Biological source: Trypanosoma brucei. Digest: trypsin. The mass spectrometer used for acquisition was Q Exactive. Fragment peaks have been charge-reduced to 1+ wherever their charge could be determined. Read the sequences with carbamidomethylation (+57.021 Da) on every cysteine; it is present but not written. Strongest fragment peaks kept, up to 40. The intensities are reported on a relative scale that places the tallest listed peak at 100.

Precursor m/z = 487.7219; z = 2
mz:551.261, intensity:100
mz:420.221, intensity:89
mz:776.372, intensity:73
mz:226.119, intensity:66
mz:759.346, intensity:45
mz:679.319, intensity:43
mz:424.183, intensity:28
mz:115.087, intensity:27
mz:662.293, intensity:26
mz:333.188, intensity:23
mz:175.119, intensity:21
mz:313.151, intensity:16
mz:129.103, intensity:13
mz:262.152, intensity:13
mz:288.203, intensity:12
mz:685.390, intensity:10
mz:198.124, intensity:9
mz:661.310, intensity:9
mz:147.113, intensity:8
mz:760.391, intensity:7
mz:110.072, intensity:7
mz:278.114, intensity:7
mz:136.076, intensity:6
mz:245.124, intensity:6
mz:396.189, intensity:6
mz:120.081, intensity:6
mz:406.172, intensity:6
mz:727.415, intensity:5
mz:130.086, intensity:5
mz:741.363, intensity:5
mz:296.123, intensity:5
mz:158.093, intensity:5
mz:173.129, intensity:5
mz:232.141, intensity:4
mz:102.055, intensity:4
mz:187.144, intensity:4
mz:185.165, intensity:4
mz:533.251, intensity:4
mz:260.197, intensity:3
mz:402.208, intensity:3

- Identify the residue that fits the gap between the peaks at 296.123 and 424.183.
  The residue matching the gap of 128.060 is glutamine (Q), residue mass 128.059.

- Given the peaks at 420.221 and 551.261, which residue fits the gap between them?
  They sit 131.040 apart, and that matches methionine (M) (residue mass 131.040).

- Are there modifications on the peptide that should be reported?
  Reportable modification: yes; cyclisation to pyroglutamate on the N-terminus.

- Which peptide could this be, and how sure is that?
  [Gln->pyro-Glu]-QSPQMSASR
How sure: 99%

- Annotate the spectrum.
  158.093  y_1-NH3
175.119  y_1
198.124  int(PQ-CO)
226.119  int(PQ)
245.124  y_2-NH3
262.152  y_2
278.114  b_3-H2O
296.123  b_3
313.151  int(SPQ)
333.188  y_3
396.189  a_4
402.208  y_4-H2O
406.172  b_4-H2O
420.221  y_4
424.183  b_4
533.251  y_5-H2O
551.261  y_5
661.310  y_6-H2O
662.293  y_6-NH3
679.319  y_6
759.346  y_7-NH3
776.372  y_7